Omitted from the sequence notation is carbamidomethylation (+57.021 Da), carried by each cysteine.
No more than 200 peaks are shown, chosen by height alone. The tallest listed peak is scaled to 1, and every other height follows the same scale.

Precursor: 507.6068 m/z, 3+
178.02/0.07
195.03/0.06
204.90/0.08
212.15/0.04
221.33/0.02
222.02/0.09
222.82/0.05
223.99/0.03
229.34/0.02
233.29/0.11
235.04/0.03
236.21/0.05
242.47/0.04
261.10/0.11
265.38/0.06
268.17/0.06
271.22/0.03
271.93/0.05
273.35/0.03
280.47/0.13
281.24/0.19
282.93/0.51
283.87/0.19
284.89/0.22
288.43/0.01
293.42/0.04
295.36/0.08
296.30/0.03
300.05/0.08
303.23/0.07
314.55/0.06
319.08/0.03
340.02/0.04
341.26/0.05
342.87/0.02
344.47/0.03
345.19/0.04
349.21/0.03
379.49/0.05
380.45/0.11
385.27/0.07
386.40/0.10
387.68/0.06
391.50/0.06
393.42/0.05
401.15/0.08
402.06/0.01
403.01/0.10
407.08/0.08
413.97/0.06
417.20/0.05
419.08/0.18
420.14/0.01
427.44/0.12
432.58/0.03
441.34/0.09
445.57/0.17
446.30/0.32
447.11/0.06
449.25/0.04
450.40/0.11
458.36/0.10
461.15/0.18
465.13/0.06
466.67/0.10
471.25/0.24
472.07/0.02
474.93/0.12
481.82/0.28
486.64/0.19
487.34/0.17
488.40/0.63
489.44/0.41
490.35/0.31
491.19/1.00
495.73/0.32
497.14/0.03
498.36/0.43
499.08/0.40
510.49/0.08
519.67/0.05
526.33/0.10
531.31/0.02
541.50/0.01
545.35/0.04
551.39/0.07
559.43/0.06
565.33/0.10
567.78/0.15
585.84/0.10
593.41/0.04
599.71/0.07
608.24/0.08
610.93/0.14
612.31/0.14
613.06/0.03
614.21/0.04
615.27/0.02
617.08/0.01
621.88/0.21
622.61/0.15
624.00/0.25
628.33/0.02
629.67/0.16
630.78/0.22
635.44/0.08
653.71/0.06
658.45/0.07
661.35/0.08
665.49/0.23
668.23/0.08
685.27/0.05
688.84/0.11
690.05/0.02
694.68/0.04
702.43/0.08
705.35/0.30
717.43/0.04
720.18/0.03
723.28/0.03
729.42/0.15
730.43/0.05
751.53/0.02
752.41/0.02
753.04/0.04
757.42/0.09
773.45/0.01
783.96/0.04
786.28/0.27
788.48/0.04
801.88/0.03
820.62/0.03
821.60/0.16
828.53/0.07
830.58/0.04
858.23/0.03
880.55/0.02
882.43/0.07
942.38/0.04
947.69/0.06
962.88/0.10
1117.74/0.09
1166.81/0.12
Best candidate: LFETTNNAAATVIR
Confidence: almost certain
Mods: none
Precursor error: -0.6 ppm
Explained intensity: 18%
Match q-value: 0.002
Observed mass: 1519.799 Da
Annotated peaks:
488.40	y4
559.43	y5
280.47	y5(2+)
261.10	b2
491.19	b4
446.30	b8(2+)
481.82	b9(2+)
567.78	b11(2+)
233.29	a2

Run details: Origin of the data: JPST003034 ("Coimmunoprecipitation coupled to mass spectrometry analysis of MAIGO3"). The sample comes from Arabidopsis thaliana. Protein cleavage by trypsin. Instrument used: LTQ Orbitrap. Fragment m/z values are accurate only to about 0.5.